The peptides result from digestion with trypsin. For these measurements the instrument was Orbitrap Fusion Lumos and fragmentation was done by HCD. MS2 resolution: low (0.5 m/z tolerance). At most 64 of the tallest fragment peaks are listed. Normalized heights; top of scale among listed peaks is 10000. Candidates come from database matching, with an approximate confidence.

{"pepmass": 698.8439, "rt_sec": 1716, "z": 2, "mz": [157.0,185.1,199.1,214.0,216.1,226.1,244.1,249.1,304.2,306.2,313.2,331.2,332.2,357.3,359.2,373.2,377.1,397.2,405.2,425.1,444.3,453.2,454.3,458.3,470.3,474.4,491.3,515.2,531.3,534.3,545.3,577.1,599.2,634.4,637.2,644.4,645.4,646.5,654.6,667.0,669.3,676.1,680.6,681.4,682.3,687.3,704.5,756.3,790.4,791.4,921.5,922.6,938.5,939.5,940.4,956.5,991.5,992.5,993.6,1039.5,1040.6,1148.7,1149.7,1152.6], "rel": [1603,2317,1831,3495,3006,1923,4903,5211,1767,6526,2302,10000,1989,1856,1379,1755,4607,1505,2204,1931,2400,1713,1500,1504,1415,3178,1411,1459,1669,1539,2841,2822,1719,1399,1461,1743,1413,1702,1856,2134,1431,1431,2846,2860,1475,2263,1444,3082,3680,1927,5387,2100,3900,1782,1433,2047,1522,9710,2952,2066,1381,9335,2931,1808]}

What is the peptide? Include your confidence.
{"TM[Oxidation]GVAMSSATLPSK": "99%"}

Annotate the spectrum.
y2-H2O at 216.1 | b2 at 249.1 | b3 at 306.2 | y3-H2O at 313.2 | y3 at 331.2 | b4 at 405.2 | y4 at 444.3 | b5-H2O at 458.3 | y5 at 545.3 | y8 at 790.4 | y8 iso1 at 791.4 | y9 at 921.5 | y9 iso1 at 922.6 | y10 at 992.5 | y10 iso1 at 993.6 | y12 at 1148.7 | y12 iso1 at 1149.7